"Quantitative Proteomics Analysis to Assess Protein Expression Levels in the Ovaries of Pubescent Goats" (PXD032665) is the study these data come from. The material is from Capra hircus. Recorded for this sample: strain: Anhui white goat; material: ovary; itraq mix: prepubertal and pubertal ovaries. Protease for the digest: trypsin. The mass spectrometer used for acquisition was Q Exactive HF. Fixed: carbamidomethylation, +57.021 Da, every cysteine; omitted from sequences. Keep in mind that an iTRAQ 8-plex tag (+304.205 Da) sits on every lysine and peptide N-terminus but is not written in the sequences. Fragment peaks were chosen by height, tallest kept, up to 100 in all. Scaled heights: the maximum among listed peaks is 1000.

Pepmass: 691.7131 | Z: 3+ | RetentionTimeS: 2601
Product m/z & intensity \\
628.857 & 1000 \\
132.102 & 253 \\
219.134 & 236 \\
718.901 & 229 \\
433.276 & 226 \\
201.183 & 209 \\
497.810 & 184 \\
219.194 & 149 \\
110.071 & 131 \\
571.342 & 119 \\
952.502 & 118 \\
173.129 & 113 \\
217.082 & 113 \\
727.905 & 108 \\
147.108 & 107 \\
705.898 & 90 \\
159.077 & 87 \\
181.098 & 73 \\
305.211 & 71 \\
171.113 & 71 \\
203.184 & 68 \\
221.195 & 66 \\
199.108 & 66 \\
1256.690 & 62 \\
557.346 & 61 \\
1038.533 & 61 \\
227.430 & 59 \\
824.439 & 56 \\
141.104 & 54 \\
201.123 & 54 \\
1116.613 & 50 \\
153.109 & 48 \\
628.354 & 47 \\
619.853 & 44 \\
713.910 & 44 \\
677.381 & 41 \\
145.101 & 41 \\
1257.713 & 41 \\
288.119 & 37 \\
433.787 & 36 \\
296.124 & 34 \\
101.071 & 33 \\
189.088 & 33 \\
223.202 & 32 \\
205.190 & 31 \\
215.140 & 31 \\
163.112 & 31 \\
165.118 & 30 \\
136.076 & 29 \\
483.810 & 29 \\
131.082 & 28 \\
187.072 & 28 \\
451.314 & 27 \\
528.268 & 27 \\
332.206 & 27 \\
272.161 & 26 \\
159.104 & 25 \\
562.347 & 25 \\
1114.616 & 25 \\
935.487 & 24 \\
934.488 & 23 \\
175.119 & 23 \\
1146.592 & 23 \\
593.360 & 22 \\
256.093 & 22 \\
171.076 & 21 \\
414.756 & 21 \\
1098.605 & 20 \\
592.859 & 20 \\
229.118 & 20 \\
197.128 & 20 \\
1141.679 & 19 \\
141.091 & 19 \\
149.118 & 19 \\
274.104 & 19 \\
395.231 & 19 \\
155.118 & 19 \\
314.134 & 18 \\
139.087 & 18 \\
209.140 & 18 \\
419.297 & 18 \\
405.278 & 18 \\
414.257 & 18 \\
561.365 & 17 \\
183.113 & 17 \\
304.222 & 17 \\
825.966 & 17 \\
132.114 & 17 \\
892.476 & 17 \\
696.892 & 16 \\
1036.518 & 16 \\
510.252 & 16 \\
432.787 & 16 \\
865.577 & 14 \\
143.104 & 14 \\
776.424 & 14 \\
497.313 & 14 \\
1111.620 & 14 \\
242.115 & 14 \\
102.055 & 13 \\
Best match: QKEFDPTITDASL (prob. 99%)
Modifications: only the fixed ones
Calculated mass: 2072.1251 Da
Precursor error: -3.7 ppm
Intensity explained: 59%
Cleavage: one end was not made by the enzyme
Residues the ladder does not order: I8-D10
Annotation: 628.86 b5(2+), 132.10 y1, 219.13 y2, 718.90 b7-18(2+), 433.28 b1, 497.81 b3(2+), 571.34 b4(2+), 217.08 int(TD), 727.91 b7(2+), 159.08 int(AS), 181.10 int(PT-18), 305.21 cleaved tag, 171.11 int(PT-28), 199.11 int(PT), 1256.69 b5, 824.44 int(KEFD), 201.12 y2-18, 619.85 b5-18(2+), 677.38 b6(2+), 288.12 int(TDA), 296.12 int(DPT-18), 101.07 imm(Q), 189.09 int(TD-28), 215.14 int(TI), 131.08 int(AS-28), 187.07 int(DA), 528.27 int(PTITD), 272.16 y3-18, 562.35 b4-18(2+), 256.09 int(DAS-18), 197.13 int(TI-18), 1141.68 b4, 274.10 int(DAS), 314.13 int(DPT), 405.28 a1, 825.97 b9-18(2+), 892.48 b10(2+), 865.58 b2, 102.06 imm(E)